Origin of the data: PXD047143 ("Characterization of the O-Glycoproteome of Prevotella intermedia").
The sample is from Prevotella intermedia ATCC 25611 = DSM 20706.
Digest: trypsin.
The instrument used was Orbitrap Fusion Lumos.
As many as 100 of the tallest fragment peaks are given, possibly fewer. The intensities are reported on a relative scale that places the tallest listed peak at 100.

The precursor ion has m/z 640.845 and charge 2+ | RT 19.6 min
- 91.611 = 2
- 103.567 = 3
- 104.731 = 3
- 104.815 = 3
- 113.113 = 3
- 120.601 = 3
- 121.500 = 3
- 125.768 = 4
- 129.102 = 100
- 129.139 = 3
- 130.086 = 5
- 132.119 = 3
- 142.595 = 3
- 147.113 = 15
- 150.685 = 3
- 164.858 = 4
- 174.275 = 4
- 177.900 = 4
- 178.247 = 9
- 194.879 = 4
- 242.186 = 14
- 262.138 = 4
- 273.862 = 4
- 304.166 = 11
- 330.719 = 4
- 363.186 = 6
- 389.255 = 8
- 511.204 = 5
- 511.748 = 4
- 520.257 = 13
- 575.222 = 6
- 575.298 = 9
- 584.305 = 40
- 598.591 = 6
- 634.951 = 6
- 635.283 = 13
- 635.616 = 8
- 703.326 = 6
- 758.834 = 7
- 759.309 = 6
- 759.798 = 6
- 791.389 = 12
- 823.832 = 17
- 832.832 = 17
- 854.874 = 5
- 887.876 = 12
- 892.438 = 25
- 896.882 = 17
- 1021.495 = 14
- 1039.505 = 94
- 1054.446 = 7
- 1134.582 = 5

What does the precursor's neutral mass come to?
Subtract 1.00728 from the m/z and multiply the result by 2: 1279.675 Da.

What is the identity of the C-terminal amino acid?
Lysine, K.

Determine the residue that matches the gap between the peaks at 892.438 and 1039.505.
Delta = 147.067; match: phenylalanine (F) (residue mass 147.068).

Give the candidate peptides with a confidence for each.
IKFTGNKETDK [0.99]

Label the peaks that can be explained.
129.102 = y1-H2O | 1039.505 = y9 | 584.305 = y10^2+ | 892.438 = y8 | 147.113 = y1 | 242.186 = b2 | 1021.495 = y9-H2O | 520.257 = y9^2+ | 791.389 = y7 | 575.298 = y10-H2O^2+ | 389.255 = b3 | 363.186 = y3 | 1134.582 = b10 | 130.086 = y1-NH3 | 511.748 = y9-NH3^2+ | 262.138 = y2

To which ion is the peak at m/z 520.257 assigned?
The peak at m/z 520.257 comes from y9^2+, that is, the last 9 residues (FTGNKETDK), charge 2+.

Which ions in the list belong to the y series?
y1, y2, y3, y7, y8, y9 and y10.

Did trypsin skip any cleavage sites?
2 missed: after K2 and K7.

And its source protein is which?
Large ribosomal subunit protein uL13 (rplM, A0A0H5AZI5), residues 67 to 77.